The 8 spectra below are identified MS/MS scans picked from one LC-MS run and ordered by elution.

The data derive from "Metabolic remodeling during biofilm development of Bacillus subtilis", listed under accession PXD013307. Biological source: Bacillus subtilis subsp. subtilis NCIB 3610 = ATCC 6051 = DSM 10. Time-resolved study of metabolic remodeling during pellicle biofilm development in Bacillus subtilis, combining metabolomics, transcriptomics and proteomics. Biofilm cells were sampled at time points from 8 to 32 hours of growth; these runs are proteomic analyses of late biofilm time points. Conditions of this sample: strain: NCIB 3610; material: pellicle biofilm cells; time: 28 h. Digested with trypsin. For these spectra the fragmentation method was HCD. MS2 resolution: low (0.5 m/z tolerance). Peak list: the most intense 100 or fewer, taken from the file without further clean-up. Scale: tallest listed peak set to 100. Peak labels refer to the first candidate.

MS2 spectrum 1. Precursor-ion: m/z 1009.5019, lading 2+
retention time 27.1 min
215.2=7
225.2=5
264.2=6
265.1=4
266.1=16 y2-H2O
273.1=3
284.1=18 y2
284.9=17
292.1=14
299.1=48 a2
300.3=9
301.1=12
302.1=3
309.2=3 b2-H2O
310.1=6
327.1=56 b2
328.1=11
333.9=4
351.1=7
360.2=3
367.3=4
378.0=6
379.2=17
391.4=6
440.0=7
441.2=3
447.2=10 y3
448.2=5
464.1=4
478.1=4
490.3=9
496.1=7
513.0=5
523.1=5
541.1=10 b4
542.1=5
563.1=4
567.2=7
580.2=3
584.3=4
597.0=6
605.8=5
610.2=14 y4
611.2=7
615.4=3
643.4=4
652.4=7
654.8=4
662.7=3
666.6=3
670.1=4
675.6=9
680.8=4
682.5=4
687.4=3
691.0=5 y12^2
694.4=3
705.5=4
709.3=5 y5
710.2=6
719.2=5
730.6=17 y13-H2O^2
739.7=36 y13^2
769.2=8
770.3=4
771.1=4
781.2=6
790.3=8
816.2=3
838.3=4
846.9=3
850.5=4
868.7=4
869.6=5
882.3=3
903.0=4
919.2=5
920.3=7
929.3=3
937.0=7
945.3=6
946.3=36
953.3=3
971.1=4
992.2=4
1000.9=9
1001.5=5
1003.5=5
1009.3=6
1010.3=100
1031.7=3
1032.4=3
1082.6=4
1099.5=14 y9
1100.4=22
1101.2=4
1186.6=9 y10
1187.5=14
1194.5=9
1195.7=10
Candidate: YYLTPGHSPGHVVYYHK
Confidence: confident, 99%
PTMs: none

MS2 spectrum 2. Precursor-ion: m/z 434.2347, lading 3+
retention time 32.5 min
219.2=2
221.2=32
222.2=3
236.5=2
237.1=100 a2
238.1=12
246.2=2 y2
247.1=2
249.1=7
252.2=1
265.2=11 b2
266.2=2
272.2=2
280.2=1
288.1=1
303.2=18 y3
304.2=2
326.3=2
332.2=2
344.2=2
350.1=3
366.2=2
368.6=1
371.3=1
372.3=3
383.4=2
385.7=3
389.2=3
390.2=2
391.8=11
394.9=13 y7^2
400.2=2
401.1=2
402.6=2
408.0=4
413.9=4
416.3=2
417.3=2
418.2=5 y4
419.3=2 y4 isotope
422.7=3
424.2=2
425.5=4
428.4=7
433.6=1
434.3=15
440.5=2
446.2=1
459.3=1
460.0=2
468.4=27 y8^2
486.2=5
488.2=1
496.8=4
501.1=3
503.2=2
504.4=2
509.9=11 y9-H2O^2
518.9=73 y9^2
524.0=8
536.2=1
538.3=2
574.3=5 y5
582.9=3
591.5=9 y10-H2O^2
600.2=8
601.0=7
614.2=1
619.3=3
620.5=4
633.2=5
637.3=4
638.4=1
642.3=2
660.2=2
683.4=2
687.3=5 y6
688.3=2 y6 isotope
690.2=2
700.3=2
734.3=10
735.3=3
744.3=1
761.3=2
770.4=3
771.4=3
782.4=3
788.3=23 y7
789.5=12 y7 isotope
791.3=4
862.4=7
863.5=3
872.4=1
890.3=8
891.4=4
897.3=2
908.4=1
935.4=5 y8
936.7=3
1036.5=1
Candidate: TYTFTIRDGVK
Confidence: confident, 99%
PTMs: none

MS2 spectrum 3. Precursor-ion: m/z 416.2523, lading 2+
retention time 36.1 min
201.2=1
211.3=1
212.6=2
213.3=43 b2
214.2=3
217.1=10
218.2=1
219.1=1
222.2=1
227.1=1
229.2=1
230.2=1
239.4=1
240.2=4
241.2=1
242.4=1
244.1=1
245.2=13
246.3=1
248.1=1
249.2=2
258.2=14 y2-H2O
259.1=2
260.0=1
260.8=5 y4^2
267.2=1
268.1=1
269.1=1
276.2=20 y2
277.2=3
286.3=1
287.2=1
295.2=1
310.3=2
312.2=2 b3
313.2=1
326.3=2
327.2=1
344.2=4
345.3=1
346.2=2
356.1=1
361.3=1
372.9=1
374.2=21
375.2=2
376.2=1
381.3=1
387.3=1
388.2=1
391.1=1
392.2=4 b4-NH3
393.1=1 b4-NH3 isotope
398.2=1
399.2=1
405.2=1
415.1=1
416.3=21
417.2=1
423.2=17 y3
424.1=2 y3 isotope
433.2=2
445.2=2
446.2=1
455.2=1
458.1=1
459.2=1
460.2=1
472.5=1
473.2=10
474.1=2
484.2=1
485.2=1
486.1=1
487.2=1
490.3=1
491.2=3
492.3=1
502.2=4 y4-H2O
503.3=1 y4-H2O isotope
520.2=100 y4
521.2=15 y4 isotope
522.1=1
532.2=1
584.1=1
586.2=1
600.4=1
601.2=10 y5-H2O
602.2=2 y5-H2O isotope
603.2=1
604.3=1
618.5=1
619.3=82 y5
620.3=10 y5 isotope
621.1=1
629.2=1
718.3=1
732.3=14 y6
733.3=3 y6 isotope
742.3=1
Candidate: VIVPFEK
Confidence: confident, 99%
PTMs: none

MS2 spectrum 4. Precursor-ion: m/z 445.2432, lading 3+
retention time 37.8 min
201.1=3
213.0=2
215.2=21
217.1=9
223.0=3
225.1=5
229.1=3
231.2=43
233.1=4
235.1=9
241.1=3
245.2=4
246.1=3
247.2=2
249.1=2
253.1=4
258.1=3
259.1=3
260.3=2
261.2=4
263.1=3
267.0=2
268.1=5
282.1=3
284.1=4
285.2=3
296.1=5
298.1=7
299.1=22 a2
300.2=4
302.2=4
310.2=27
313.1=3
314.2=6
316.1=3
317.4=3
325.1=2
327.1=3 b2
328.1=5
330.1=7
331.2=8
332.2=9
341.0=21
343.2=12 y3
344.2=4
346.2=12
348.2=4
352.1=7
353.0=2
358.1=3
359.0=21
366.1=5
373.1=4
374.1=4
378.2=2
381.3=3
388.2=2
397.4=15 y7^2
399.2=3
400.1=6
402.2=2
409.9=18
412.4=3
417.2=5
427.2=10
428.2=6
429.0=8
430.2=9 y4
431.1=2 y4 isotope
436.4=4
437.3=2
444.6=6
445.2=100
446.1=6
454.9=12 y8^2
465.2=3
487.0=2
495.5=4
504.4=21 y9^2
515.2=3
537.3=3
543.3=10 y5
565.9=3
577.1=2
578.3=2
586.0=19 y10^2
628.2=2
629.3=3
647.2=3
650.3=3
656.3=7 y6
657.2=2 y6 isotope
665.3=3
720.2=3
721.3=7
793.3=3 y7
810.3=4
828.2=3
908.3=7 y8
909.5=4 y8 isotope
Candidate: YYVDHLLSPVK
Confidence: confident, 99%
PTMs: none

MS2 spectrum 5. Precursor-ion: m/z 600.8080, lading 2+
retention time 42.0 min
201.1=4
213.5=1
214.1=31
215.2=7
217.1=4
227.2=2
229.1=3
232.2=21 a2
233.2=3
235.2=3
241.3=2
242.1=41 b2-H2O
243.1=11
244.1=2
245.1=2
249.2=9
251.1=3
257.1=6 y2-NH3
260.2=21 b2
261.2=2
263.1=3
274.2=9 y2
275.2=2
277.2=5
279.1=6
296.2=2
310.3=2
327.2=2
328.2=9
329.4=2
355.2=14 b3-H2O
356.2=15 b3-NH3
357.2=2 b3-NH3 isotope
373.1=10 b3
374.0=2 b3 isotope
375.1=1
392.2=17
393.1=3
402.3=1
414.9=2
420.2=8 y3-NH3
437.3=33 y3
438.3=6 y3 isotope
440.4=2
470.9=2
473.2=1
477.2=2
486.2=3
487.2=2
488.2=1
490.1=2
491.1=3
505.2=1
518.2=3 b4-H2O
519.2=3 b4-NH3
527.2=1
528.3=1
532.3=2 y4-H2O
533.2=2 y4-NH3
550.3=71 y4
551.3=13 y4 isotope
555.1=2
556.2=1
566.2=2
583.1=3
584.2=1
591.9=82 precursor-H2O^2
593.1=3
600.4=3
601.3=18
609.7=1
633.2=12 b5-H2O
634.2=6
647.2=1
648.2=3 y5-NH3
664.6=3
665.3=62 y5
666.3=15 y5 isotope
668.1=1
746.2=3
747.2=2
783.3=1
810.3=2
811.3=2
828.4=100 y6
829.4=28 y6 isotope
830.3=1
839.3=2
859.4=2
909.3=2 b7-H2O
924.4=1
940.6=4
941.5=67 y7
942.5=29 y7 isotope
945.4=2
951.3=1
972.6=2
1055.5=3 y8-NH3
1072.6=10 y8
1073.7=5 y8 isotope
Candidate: QMIYDIYVR
Confidence: confident, 99%
PTMs: none

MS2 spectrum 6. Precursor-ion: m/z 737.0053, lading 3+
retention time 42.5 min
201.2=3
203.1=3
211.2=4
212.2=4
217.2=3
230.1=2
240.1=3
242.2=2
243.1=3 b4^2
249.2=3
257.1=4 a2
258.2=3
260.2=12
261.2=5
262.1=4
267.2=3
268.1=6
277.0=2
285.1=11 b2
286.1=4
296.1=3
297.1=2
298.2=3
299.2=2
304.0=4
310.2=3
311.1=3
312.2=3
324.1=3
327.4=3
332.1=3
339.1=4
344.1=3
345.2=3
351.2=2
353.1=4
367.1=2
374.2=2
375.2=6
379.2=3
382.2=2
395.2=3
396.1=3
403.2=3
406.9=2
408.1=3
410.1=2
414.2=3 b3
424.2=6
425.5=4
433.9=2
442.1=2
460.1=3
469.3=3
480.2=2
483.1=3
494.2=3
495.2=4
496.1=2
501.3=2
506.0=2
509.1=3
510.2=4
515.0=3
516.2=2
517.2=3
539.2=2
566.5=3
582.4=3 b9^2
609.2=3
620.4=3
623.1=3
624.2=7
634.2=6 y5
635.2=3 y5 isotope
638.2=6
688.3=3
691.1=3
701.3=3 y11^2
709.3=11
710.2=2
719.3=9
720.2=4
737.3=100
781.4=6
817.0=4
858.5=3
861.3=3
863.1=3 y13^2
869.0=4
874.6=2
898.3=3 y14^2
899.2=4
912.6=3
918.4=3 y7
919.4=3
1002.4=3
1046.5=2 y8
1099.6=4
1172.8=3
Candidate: FHEAYC(+57.02)LELQHFAEC(+57.02)VR
Confidence: confident, 98%
PTMs: carbamidomethylation on C6 and carbamidomethylation on C15

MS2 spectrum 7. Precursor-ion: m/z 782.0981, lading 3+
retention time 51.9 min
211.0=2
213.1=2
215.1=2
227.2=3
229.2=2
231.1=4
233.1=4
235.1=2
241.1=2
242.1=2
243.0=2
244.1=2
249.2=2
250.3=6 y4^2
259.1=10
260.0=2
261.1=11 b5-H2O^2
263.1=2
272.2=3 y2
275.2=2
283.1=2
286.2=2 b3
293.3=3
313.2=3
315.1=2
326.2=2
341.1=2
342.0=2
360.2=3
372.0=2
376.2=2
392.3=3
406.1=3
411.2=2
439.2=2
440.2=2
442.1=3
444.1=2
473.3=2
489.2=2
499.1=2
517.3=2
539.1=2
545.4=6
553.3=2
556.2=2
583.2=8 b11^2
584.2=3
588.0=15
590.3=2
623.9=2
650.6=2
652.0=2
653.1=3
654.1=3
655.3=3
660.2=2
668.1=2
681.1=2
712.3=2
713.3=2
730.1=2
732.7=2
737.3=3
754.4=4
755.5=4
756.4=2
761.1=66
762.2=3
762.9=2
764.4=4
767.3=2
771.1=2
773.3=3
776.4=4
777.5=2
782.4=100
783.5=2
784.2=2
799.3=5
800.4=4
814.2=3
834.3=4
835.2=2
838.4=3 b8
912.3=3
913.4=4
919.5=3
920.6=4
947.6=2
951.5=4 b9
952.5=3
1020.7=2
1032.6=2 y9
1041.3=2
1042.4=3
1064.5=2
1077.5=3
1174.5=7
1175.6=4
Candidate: ATLRPDLAILTM(+15.99)SGFLEARPR
Confidence: confident, 99%
PTMs: oxidation on M12

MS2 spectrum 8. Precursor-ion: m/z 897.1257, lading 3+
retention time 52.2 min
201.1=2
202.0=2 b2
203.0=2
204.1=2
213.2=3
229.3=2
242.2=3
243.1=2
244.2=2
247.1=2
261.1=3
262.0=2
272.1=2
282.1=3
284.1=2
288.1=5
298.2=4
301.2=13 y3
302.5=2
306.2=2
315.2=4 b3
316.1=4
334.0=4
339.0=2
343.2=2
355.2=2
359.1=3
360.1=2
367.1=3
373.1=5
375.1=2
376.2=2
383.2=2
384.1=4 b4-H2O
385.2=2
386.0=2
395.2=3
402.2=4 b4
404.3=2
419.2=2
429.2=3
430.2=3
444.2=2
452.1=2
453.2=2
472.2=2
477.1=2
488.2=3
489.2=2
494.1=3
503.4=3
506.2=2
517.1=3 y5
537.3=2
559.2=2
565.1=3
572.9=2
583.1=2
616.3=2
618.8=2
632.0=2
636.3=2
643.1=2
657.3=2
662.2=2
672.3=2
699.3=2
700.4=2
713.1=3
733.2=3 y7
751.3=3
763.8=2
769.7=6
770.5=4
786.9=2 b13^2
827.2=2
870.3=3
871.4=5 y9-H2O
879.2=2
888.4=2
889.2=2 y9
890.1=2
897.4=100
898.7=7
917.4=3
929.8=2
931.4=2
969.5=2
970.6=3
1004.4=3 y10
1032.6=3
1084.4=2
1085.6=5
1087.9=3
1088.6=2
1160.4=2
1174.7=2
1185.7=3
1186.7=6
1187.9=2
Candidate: NSLSLPHRYPFLFIDGVTDSEPGK
Confidence: confident, 99%
PTMs: none